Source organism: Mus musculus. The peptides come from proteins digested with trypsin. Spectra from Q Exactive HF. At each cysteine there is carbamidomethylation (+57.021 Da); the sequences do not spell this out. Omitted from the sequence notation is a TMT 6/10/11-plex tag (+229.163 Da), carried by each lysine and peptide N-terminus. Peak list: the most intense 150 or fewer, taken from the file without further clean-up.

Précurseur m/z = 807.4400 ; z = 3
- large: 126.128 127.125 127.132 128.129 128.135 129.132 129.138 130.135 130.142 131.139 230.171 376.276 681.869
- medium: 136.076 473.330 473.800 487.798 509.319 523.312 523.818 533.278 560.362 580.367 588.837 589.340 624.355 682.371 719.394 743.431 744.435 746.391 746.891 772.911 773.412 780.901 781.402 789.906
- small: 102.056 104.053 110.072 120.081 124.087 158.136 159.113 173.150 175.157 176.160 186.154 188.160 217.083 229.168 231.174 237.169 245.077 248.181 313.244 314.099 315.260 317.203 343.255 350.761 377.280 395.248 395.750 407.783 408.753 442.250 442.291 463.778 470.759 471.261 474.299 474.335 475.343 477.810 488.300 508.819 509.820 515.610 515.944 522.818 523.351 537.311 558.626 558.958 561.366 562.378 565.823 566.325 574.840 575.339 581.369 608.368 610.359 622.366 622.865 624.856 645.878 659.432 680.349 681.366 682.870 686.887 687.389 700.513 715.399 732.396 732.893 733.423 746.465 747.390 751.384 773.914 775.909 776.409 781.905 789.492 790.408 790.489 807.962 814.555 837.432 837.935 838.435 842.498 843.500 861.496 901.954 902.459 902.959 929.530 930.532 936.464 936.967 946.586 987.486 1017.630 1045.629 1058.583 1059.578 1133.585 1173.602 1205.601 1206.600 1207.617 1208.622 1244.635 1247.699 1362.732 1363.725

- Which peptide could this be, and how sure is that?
  IKNCAMADESVYGFK (very strong, 99%)

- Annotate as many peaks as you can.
  102.06,imm(E)
104.05,imm(M)
120.08,imm(F)
126.13,reporter
127.13,reporter
127.13,reporter
128.13,reporter
128.14,reporter
129.13,reporter
129.14,reporter
130.14,reporter
130.14,reporter
131.14,reporter
136.08,imm(Y)
217.08,int(ES)
230.17,tag ion
231.17,tag ion 13C
245.08,int(DE)
315.26,a1
343.26,b1
350.76,b2(2+)
376.28,y1
377.28,y1 13C
407.78,b3(2+)
487.80,b4(2+)
488.30,b4(2+) 13C
523.31,b5(2+)
523.35,y2
523.82,b5(2+) 13C
580.37,y3
581.37,y3 13C
588.84,b6(2+)
589.34,b6(2+) 13C
624.36,b7(2+)
624.86,b7(2+) 13C
681.87,b8(2+)
682.37,b8(2+) 13C
682.87,b8(2+) 13C2
700.51,b2
743.43,y4
744.44,y4 13C
746.39,b9(2+)
746.89,b9(2+) 13C
747.39,b9(2+) 13C2
780.90,b10-H2O(2+)
781.40,b10-H2O(2+) 13C
781.91,b10-H2O(2+) 13C2
789.91,b10(2+)
790.41,b10(2+) 13C
814.56,b3
842.50,y5
843.50,y5 13C
929.53,y6
930.53,y6 13C
1017.63,a5
1045.63,b5
1058.58,y7
1059.58,y7 13C
1173.60,y8
1244.64,y9
1247.70,b7
1362.73,b8
1363.73,b8 13C
Probable second peptide in the scan: STDFATSLSVK [z=2] - y2 475.34, b3 533.28, y3 562.38, b4 680.35, b5 751.38